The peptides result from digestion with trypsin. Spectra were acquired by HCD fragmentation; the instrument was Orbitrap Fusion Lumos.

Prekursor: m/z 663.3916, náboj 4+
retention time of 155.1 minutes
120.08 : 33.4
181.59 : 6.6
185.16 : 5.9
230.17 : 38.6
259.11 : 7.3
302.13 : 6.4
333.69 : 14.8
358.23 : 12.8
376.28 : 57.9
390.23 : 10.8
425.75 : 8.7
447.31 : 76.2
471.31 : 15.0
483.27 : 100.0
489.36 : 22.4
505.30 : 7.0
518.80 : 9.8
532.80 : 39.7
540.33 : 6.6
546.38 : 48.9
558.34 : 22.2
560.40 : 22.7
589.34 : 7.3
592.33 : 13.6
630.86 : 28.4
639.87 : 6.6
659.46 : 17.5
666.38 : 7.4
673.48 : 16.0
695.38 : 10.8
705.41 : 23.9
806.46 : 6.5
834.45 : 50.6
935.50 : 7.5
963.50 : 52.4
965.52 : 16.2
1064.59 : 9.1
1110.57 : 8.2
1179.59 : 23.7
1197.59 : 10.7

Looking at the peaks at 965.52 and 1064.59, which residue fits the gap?
The gap amounts to 99.07; the matching residue is valine (V) at residue mass 99.07.

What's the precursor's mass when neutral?
2649.537 Da, calculated as (m/z − 1.00728) × 4.

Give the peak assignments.
cleaved tag 230.17
int(TEA) 302.13
b4(2+) 333.69
y1 376.28
b5(2+) 390.23
b6(2+) 425.75
b7(2+) 483.27
y2 489.36
b8(2+) 532.80
y3 560.40
b9(2+) 589.34
b10-18(2+) 630.86
b10(2+) 639.87
b4 666.38
y4 673.48
b11-18(2+) 695.38
b7 965.52
b8 1064.59

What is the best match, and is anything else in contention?
[TMT6plex]-VHAELADVLTEAVVDSVLAIK[TMT6plex]
Certainty: 99%
Alternative assignments: none found
Probable co-eluting peptide: [TMT6plex]-QLSFEEFSMLVAK[TMT6plex] (3+), giving y2 447.31, b2 471.31, y3 546.38, b3 558.34, y4 659.46, b4 705.41, b5 834.45, b6 963.50, b7 1110.57, b8 1197.59